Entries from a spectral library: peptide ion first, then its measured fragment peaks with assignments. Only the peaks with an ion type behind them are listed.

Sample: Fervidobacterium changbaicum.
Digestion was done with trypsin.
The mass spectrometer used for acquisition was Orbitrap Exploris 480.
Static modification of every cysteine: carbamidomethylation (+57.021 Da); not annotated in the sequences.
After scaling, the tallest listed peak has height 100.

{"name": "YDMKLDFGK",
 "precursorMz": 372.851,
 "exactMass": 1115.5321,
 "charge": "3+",
 "msms": [[120.081, 14, "imm(F)"], [129.102, 44, "y1-H2O"], [130.086, 6, "y1-NH3"], [136.075, 100, "imm(Y)"], [147.113, 12, "y1"], [204.134, 11, "y2"], [351.202, 14, "y3"], [466.231, 5, "y4"], [579.310, 17, "y5"], [707.409, 13, "y6"]]}
P(correct): 99%

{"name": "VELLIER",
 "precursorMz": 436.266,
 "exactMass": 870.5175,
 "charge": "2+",
 "msms": [[158.092, 2, "y1-NH3"], [175.119, 29, "y1"], [199.180, 11, "int(LL-CO)"], [201.123, 72, "a2"], [215.139, 4, "int(EL-CO)"], [227.175, 8, "int(LL)"], [229.118, 62, "b2"], [243.133, 6, "int(EL)"], [265.668, 1, "y4 2+"], [287.134, 8, "y2-NH3"], [304.161, 9, "y2"], [342.202, 7, "b3"], [356.218, 2, "int(ELL)"], [400.219, 5, "y3-NH3"], [417.245, 29, "y3"], [513.301, 2, "y4-NH3"], [530.329, 41, "y4"], [626.386, 3, "y5-NH3"], [643.412, 100, "y5"], [754.442, 8, "y6-H2O"], [772.454, 40, "y6"]]}
P(correct): 99%

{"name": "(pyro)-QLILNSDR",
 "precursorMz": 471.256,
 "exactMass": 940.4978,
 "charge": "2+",
 "msms": [[175.119, 45, "y1"], [197.128, 15, "a2"], [310.212, 10, "a3"], [338.206, 17, "b3"], [377.177, 28, "y3"], [474.194, 16, "y4-NH3"], [491.220, 95, "y4"], [587.282, 12, "y5-NH3"], [604.304, 100, "y5"], [717.391, 9, "y6"]]}
P(correct): 99%

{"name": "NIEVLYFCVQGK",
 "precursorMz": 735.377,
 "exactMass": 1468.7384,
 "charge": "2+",
 "msms": [[120.081, 25, "imm(F)"], [129.102, 15, "y1-H2O"], [133.043, 8, "imm(C(cam))"], [136.076, 17, "imm(Y)"], [200.139, 100, "a2"], [228.134, 58, "b2"], [315.167, 9, "y3-NH3"], [332.193, 12, "y3"], [342.204, 7, "int(IEV)"], [357.177, 40, "b3"], [431.259, 11, "y4"], [456.243, 11, "b4"], [471.171, 7, "int(YFC)"], [591.291, 15, "y5"], [901.420, 26, "y7"], [1014.508, 28, "y8"], [1113.576, 12, "y9"], [1242.626, 22, "y10"]]}
P(correct): 99%

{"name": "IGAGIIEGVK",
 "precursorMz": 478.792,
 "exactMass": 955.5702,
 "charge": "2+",
 "msms": [[129.102, 56, "y1-H2O"], [130.086, 20, "y1-NH3"], [143.117, 20, "a2"], [147.113, 41, "y1"], [171.113, 57, "b2"], [271.176, 11, "a4"], [299.171, 11, "b4"], [303.203, 22, "y3"], [432.247, 16, "y4"], [545.330, 24, "y5"], [715.434, 28, "y7"], [786.474, 26, "y8"], [843.491, 100, "y9"]]}
P(correct): 99%